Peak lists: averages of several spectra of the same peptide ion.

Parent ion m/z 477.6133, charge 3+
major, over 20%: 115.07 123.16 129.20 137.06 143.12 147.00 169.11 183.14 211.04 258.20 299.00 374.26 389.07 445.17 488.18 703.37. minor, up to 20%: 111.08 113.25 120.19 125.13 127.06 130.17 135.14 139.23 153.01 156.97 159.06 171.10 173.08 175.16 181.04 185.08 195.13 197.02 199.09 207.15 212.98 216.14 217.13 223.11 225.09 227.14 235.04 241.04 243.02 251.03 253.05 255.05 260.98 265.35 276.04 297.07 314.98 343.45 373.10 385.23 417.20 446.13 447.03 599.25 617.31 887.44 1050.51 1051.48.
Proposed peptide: GIPIYAISQVLEK - 99%
Mods: none; Chemical formula: C67H111N15O19; Calculated monoisotopic mass: 1429.8181 Da; Explained intensity: 25%; Order not fixed by the main ion series: G1-I2, P3-I4, A6-I7, S8-Q9
Ions assigned: 147.00 is y1, 276.04 is y2, 389.07 is y3, 195.13 is y3²⁺, 488.18 is y4, 703.37 is y6, 887.44 is y8, 1050.51 is y9, 171.10 is b2, 599.25 is y5-NH3, 153.01 is b2-H2O, 143.12 is a2, 1051.48 is y9+i

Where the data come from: Species of origin: Zea mays. Fragment ions were generated by HCD. Low-resolution MS/MS; allow 0.5 m/z on fragment masses.